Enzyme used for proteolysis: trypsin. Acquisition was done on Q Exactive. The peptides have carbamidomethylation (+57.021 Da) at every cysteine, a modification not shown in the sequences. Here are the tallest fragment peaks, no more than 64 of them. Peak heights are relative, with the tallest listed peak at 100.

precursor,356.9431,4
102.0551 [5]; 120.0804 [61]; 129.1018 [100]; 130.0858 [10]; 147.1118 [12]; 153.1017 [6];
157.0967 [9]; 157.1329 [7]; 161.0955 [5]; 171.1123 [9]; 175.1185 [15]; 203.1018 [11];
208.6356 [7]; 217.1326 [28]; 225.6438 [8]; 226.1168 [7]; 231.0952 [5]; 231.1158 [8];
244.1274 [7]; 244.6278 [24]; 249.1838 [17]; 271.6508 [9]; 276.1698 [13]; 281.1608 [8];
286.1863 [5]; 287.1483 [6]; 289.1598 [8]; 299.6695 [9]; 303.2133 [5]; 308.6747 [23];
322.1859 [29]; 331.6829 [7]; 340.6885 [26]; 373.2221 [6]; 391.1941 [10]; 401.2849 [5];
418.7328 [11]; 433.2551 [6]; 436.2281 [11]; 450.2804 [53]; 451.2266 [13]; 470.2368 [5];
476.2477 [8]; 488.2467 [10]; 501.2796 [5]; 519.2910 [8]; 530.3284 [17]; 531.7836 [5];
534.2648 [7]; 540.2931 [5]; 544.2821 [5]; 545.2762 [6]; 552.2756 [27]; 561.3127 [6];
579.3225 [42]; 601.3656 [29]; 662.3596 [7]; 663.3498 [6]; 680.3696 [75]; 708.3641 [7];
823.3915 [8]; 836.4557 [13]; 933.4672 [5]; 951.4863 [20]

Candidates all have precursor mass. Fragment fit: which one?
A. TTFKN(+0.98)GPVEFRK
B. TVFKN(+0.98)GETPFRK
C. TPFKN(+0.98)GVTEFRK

Choice C, TPFKN(+0.98)GVTEFRK.

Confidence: 99%
Fragment matches: y1 = 147.1118, y2 = 303.2133, y3 = 450.2804, y3^2+ = 225.6438, y4 = 579.3225, y5 = 680.3696, y5^2+ = 340.6885, y7 = 836.4557, y7^2+ = 418.7328, y8 = 951.4863, y8^2+ = 476.2477, y9^2+ = 540.2931, y11^2+ = 662.3596, y1-H2O = 129.1018, y1-NH3 = 130.0858, y2-NH3 = 286.1863, y3-NH3 = 433.2551, y3-NH3^2+ = 217.1326, y4-H2O = 561.3127, y4-H2O^2+ = 281.1608, y5-NH3 = 663.3498, y5-H2O^2+ = 331.6829, y8-H2O = 933.4672, y9-NH3^2+ = 531.7836, a2 = 171.1123, internal GV = 157.0967, internal TE-CO = 203.1018, internal TE = 231.0952, internal KN(+0.98) = 244.1274, internal FK = 276.1698, internal PFK = 373.2221, internal FKN(+0.98) = 391.1941, internal PFKN(+0.98) = 488.2467, internal TEFR = 534.2648, imm(E) = 102.0551, imm(F) = 120.0804